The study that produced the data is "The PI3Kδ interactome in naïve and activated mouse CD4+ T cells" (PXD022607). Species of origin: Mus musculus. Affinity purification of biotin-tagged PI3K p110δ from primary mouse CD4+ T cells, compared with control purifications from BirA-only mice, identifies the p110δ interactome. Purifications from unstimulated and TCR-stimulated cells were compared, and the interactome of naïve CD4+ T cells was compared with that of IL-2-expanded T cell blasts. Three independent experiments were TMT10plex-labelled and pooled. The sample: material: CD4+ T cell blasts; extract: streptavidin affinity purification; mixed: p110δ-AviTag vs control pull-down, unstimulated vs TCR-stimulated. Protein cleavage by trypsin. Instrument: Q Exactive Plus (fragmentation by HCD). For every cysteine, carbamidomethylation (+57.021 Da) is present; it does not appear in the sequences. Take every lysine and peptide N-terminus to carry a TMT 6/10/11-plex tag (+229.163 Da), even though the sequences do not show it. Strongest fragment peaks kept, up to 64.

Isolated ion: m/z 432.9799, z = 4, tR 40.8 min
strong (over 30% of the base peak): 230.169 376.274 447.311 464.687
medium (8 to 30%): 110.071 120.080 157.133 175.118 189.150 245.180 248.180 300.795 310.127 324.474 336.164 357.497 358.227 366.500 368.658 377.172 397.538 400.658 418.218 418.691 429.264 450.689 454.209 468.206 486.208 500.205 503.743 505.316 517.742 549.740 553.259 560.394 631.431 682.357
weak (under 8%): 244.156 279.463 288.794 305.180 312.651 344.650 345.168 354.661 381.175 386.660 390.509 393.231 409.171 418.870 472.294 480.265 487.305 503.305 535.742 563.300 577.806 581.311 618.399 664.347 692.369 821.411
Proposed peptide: QAM(+15.99)GEQAVALAK plus a calcium ion in place of two protons (+37.947 Da), site not determined - good, 90%
Protein's organism: Mus musculus
Measured neutral mass: 1727.890 Da
Annotation: {"tag ion": 230.169, "b1": 358.227, "y1": 376.274, "b2": 429.264, "y2": 447.311, "y3": 560.394, "y4": 631.431}